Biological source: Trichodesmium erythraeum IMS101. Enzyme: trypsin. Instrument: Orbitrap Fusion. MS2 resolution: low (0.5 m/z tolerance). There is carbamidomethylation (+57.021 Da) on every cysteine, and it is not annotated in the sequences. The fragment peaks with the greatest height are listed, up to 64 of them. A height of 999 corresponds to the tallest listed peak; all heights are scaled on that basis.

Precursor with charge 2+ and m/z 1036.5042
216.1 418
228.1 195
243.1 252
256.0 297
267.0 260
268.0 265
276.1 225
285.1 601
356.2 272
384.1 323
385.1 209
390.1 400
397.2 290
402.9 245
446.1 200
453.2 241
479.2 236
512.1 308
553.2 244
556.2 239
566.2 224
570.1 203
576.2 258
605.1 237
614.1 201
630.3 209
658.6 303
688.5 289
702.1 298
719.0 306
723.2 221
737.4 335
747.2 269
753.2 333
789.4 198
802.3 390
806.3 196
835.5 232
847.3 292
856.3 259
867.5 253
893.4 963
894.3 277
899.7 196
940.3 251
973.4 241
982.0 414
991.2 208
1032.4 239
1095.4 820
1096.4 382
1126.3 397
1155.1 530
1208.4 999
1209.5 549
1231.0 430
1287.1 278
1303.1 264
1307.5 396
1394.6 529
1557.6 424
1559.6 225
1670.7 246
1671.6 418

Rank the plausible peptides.
1) NTSVLYSVISDSMVADNTR (99%)

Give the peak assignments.
b2: 216.1
y2: 276.1
b3-H2O: 285.1
b4-H2O: 384.1
y3: 390.1
y5: 576.2
b7-H2O: 747.2
y7: 806.3
b8-NH3: 847.3
y8: 893.4
y8 isotope: 894.3
y10: 1095.4
y10 isotope: 1096.4
y11: 1208.4
y11 isotope: 1209.5
y12: 1307.5
y13: 1394.6
y14: 1557.6
y15: 1670.7

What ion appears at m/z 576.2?
At m/z 576.2: y5, corresponding to the last 5 residues (ADNTR), charge 1+.